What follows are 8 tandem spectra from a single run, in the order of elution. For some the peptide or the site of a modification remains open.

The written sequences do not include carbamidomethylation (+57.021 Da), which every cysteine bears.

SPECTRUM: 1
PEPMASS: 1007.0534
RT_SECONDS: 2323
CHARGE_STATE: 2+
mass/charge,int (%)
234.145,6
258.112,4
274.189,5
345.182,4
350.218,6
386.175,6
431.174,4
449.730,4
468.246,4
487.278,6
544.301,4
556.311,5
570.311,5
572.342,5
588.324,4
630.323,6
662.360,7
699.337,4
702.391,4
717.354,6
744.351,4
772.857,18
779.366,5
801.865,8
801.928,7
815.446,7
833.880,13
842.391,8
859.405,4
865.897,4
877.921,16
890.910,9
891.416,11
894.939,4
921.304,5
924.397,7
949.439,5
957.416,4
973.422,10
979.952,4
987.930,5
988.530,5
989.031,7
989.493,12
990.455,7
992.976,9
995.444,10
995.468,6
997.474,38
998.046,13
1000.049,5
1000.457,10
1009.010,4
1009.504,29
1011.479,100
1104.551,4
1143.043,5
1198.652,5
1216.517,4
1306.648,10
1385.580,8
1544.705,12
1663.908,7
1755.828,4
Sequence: LHVHTVQQLQQELANVR
Assignment confidence: probable, 90%
Alternatives: n/a
Precursor neutral mass: 2012.092 Da
Interpreted peaks: 998.046: prec-18^2, 1663.908: y14, 815.446: b7, 487.278: b4, 350.218: b3, 570.311: b5-18, 572.342: y5, 274.189: y2, 1198.652: y10, 588.324: b5

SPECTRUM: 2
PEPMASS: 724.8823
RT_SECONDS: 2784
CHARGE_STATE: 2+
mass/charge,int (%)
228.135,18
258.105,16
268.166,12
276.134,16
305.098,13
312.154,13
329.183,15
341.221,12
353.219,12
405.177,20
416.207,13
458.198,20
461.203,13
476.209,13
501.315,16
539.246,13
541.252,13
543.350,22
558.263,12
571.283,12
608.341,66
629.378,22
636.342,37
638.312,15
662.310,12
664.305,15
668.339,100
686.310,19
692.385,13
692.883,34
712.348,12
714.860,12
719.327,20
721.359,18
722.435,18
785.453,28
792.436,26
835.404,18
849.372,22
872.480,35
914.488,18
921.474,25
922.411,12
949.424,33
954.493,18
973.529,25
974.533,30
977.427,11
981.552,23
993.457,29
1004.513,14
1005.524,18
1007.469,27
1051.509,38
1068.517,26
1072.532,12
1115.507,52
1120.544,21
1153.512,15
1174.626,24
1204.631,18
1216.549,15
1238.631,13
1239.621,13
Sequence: LPGLM[+15.9949]EYQGVGLR
Assignment confidence: secure, 99%
Alternatives: n/a
Precursor neutral mass: 1447.750 Da
Interpreted peaks: 668.339: y12^2, 636.342: y12-64^2, 692.883: prec-64^2, 792.436: y7, 1068.517: y9, 921.474: y8, 1174.626: y11-64, 629.378: y6, 1005.524: y9-64 isotope, 501.315: y5, 1004.513: y9-64, 1238.631: y11, 268.166: b3

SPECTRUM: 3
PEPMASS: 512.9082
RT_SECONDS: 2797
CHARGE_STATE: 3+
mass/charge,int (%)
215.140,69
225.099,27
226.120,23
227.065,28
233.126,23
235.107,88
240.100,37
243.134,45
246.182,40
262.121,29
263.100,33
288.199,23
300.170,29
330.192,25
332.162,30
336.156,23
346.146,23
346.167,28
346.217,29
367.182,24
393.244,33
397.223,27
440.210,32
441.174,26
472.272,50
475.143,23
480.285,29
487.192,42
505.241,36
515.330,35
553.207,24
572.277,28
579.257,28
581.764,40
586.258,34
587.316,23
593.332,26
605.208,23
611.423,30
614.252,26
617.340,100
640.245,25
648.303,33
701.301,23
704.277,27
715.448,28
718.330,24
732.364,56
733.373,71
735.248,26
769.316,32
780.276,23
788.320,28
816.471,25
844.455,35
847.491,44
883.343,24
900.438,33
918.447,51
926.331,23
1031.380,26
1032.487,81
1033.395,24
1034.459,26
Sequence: LEDFNWDHSFVK
Assignment confidence: secure, 99%
Alternatives: n/a
Precursor neutral mass: 1535.703 Da
Interpreted peaks: 617.340: y5, 1032.487: y8, 215.140: a2, 732.364: y6, 918.447: y7, 243.134: b2, 487.192: internal DHSF, 246.182: y2, 581.764: y9-17^2, 393.244: y3, 900.438: y7-18, 480.285: y4, 300.170: y5-18^2, 788.320: b6-17

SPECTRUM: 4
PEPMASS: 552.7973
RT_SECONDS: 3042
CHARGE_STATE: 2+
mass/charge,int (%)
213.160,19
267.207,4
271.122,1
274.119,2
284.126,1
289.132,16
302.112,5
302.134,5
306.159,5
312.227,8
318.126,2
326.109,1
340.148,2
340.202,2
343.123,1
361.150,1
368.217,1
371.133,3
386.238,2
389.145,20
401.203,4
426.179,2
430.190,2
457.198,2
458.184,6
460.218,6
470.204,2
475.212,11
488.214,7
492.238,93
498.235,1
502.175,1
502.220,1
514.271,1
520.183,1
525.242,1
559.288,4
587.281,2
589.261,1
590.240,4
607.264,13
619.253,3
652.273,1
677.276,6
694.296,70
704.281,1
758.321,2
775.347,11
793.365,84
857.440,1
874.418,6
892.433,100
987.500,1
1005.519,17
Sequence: VLVVSDWMR
Assignment confidence: secure, 99%
Alternatives: n/a
Precursor neutral mass: 1103.580 Da
Interpreted peaks: 892.433: y7, 492.238: y3, 793.365: y6, 694.296: y5, 389.145: internal SDW, 213.160: b2, 1005.519: y8, 289.132: y2-17, 607.264: y4, 775.347: y6-18, 475.212: y3-17, 312.227: b3, 488.214: internal VSDW, 874.418: y7-18, 677.276: y5-17, 302.112: internal DW, 302.134: internal VSD, 306.159: y2, 590.240: y4-17, 401.203: internal VVSD, 371.133: internal SDW-18, 274.119: internal DW-28, 318.126: internal WM, 284.126: internal VSD-18, 987.500: y8-18, 520.183: internal SDWM

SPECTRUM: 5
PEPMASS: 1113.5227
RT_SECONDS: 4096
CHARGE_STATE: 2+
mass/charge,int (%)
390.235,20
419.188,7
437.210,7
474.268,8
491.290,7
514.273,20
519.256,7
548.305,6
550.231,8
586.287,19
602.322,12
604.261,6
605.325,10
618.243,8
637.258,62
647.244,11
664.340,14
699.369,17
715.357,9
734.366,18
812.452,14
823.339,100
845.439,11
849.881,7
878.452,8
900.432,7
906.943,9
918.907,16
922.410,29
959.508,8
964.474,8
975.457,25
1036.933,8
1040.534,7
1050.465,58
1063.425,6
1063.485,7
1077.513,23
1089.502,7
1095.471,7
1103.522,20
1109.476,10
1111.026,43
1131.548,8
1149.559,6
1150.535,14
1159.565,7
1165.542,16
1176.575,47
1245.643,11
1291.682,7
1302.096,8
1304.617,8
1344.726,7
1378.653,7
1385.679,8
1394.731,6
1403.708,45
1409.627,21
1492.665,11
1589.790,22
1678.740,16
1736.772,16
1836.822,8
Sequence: YILTGGEDDLVQVWSMEDR
Assignment confidence: favoured, 70%
Alternatives: YLLTGGEDDLVQVWSMEDR - outside chance, 30%
The I/L forms fit the peaks equally well.
Precursor neutral mass: 2225.031 Da
Interpreted peaks for the first candidate: 823.339: y6, 637.258: y5, 1050.465: y8, 1176.575: b11, 1403.708: b13, 922.410: y7, 975.457: y17^2, 1077.513: b10, 1589.790: b14, 390.235: b3, 734.366: b7, 1678.740: y14, 918.907: y16^2, 1492.665: y12, 605.325: b6, 1304.617: b12, 1836.822: y16, 1385.679: b13-18, 550.231: y4, 419.188: y3, 491.290: b4, 548.305: b5

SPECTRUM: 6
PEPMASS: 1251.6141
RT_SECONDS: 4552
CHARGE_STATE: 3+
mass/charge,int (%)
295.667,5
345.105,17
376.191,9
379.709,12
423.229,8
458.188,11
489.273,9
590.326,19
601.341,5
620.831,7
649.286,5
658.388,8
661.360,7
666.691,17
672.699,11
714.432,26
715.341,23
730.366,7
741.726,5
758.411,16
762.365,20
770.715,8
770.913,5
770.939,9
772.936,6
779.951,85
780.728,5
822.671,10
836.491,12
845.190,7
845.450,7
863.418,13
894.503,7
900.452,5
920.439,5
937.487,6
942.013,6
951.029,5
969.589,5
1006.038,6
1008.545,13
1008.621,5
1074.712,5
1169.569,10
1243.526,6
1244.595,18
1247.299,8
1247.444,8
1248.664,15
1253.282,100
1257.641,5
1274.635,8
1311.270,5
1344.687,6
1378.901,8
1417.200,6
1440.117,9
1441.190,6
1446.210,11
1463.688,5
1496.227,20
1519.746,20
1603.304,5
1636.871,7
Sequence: FVEGDTITGGDLYATVFENTLM[+15.9949]NHLVALPPDAMGK
Assignment confidence: probable, 90%
Alternatives: n/a
Precursor neutral mass: 3751.820 Da
Interpreted peaks: 715.341: y7, 1519.746: b28^2, 762.365: b7, 1496.227: y28^2, 1248.664: y12, 863.418: b8, 1169.569: y33^3, 376.191: b3, 1274.635: y23^2, 1417.200: y26^2, 1344.687: y13-18, 920.439: b9, 649.286: b6, 1603.304: y30^2

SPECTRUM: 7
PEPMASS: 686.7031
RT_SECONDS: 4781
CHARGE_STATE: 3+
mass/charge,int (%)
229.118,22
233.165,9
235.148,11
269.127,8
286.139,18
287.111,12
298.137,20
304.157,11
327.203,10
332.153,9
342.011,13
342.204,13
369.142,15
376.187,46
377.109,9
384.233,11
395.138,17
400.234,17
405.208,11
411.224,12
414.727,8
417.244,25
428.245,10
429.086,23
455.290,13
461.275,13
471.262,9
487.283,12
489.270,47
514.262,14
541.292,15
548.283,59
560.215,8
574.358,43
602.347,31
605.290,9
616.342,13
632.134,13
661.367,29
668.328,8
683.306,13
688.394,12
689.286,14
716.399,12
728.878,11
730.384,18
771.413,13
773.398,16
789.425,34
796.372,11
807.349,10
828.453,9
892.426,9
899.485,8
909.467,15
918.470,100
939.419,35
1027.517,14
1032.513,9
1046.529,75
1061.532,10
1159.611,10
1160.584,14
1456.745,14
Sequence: LFDLLPEAIQEQLMLER
Assignment confidence: secure, 99%
Alternatives: n/a
Precursor neutral mass: 2057.087 Da
Interpreted peaks: 918.470: y7, 1046.529: y8, 548.283: y4, 489.270: b4, 376.187: b3, 574.358: a5, 789.425: y6, 602.347: b5, 661.367: y5, 417.244: y3, 229.118: internal DL, 298.137: internal PEA, 1456.745: y12, 771.413: y6-18, 461.275: a4, 342.204: internal DLL, 411.224: internal LPEA, 728.878: y12^2, 304.157: y2, 1159.611: y9, 233.165: a2, 471.262: b4-18, 828.453: b7, 899.485: b8

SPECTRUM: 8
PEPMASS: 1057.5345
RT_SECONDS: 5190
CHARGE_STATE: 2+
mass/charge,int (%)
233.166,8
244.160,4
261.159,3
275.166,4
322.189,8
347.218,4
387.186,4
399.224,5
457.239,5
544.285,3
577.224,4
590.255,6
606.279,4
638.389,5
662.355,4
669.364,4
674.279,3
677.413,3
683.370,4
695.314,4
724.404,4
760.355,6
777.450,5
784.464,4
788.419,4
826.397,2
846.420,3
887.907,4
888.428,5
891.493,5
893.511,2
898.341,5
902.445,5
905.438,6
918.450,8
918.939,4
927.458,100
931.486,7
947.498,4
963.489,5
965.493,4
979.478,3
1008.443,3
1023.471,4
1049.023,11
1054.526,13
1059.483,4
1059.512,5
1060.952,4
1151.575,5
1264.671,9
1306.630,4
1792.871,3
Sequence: FIPFTDELMENTLQLFR
Assignment confidence: probable, 90%
Alternatives: n/a
Precursor neutral mass: 2113.054 Da
Interpreted peaks: 927.458: y15^2, 1049.023: prec-17^2, 1264.671: y10, 322.189: y2, 918.450: y15-18^2, 233.166: a2, 457.239: internal NTLQ, 963.489: b8, 1151.575: y9, 777.450: y6, 891.493: y7, 918.939: y15-17^2, 1792.871: b15, 261.159: b2

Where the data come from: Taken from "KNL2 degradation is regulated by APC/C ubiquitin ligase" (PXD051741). The sample was sourced from Arabidopsis thaliana. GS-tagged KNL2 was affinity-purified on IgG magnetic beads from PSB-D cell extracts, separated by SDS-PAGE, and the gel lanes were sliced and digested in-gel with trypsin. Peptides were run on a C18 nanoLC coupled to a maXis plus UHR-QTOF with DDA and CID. Conditions of this sample: extract: IgG bead affinity purification, in-gel tryptic digest. The digest was prepared with trypsin. The mass spectrometer was maXis.